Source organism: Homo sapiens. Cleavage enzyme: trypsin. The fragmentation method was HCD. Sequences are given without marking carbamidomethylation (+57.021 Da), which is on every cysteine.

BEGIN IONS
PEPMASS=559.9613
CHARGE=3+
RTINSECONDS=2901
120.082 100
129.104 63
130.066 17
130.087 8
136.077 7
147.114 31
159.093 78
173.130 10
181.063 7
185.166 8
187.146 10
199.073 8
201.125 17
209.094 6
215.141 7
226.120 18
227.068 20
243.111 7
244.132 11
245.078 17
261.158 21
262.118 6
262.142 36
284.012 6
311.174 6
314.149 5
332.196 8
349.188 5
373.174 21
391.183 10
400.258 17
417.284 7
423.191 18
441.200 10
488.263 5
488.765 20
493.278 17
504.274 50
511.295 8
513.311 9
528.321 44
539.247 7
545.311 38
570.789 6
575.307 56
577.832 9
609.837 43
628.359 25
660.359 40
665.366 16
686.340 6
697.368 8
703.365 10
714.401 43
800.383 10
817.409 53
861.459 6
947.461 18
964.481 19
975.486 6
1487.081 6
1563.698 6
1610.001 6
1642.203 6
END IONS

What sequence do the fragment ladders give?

The precursor's neutral mass is 1676.862 Da, given m/z 559.9613 and charge 3+.

Start at 19.018 (water plus a proton) and follow the y series from the C-terminus:
y1 147.114: +128.096 = K
y2 262.142: +115.028 = D
y3 391.183: +129.041 = E
y4 504.274: +113.091 = L/I
y5 575.307: +71.033 = A
y6 703.365: +128.058 = Q
y7 817.409: +114.044 = N
y8 964.481: +147.072 = F
MH+ exceeds the last y ion by 713.39, corresponding to an unresolved gap

b ladder (N-terminus first), start = proton (1.007):
b? 400.258: +399.251 = an unresolved gap
b? 528.321: +128.063 = Q
b? 714.401: +186.080 = W
b? 861.459: +147.058 = F

Putting the steps together: <399.251>QWFNQALEDK. This is not a full sequence. L = Leu or Ile.

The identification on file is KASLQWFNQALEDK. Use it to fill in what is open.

399.251: KASL, 399.248 by calculation
Whole peptide: calculated 1676.852 Da, measured 1676.862.

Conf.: 99%
Fragment matches:
ion	m/z
imm(F)	120.082
imm(W)	159.093
y1-H2O	129.104
y5	575.307
y7	817.409
y4	504.274
b5	528.321
b6	714.401
y2	262.142
y1	147.114
y3-H2O	373.174
int. ED-H2O	227.068
y8	964.481
y8-NH3	947.461
b4	400.258
int. SL	201.125
int. ED	245.078
y2-H2O	244.132
y6	703.365
y7-NH3	800.383
y3	391.183
int. SL-CO	173.130
b5-NH3	511.295
y1-NH3	130.087
b6-NH3	697.368
int. NQ	243.111
y6-NH3	686.340
int. FN	262.118
b7	861.459
b8²⁺	488.263
b6-NH3²⁺	349.188
int. NQA	314.149